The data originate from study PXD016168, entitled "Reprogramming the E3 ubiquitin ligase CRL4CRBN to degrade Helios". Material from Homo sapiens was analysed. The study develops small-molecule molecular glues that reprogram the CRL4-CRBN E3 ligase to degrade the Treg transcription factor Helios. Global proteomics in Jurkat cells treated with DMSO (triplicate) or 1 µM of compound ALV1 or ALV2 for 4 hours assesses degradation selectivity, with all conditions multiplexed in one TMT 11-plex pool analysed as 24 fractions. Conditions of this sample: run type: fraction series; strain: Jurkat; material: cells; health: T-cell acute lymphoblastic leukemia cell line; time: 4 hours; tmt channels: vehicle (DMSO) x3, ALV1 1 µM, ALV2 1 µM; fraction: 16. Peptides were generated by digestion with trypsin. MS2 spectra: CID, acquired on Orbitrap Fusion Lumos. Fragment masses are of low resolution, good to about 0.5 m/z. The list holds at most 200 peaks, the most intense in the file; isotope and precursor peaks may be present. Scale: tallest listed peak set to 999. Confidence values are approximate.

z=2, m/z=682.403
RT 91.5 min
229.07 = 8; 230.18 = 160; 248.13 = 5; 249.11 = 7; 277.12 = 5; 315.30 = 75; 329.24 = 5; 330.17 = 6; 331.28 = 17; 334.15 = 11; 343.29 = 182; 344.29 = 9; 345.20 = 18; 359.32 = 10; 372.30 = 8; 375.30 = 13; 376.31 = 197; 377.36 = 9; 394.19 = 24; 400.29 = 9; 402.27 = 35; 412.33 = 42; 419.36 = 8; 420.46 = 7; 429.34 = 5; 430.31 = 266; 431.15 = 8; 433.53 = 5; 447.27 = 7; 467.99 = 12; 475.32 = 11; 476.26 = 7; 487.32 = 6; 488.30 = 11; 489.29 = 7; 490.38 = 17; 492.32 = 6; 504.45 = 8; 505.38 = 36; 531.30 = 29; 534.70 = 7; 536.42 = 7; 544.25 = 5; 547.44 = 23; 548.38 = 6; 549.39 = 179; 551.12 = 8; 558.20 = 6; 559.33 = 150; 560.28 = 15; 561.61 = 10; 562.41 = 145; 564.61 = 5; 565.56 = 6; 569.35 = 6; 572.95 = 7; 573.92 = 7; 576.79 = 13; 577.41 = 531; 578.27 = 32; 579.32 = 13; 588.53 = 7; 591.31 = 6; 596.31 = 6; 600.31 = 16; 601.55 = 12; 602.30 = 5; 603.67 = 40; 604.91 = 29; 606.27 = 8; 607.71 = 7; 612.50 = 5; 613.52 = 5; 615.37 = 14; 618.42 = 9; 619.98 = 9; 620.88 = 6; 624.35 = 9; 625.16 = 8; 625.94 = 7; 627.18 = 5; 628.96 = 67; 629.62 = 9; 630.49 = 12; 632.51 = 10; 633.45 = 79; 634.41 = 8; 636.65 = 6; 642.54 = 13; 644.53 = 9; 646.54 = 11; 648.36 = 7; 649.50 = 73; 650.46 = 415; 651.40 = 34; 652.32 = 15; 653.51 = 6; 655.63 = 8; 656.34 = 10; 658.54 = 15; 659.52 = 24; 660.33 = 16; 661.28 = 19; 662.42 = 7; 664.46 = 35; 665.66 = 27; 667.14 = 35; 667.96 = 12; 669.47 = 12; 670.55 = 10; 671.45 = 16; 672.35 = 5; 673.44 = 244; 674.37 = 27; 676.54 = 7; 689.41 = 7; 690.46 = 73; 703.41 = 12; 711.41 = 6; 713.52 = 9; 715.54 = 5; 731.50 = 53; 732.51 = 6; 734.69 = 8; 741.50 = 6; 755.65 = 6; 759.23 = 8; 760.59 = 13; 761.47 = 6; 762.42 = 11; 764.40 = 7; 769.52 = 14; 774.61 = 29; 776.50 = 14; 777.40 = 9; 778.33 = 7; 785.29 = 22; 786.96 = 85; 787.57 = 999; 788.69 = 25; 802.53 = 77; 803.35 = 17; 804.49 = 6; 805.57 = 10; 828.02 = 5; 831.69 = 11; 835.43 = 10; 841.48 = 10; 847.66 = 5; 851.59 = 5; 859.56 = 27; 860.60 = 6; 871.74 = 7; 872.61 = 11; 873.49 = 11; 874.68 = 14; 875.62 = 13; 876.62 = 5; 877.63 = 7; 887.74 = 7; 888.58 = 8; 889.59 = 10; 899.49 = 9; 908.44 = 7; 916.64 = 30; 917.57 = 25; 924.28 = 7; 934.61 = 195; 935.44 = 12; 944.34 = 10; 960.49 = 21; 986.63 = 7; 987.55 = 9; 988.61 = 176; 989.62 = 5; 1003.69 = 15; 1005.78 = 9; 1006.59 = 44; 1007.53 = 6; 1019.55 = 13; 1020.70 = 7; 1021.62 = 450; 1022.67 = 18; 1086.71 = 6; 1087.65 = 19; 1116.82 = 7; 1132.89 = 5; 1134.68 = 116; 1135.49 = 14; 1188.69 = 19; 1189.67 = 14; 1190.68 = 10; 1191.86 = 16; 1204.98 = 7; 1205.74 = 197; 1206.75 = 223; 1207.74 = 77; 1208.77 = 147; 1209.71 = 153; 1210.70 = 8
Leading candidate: [TMT6plex]-LSFPGAGEK[TMT6plex] (confident, 99%)
Chemical formula: C57[13C]8H104N12[15N]2O17 | Monoisotopic mass: 1362.7913 Da | Organism: Homo sapiens | Order not shown by the fragments: none
Peak identities: y1 +K[TMT6plex] (376.31); y2 +E (505.38); y3 +G (562.41); y4 +A (633.45); y5 +G (690.46); y6 +P (787.57); y6++ (394.19); y7 +F (934.61); y8 +S (1021.62); b1 +[TMT6plex]-L (343.29); b2 +S (430.31); b3 +F (577.41); b5 +PG (731.50); b6 +A (802.53); b7 +G (859.56); b8 +E (988.61); y7-H2O (916.64); b2-H2O (412.33); b3-H2O (559.33); a1 (315.30); a2 (402.27); a3 (549.39); a6 (774.61); y1 M+1 (377.36); b2 M+1 (431.15); b3-H2O M+1 (560.28); b3 M+1 (578.27); y4 M+1 (634.41); b5 M+1 (732.51); y6 M+1 (788.69); b6 M+1 (803.35); b7 M+1 (860.60); y7 M+1 (935.44); b8 M+1 (989.62); y8 M+1 (1022.67)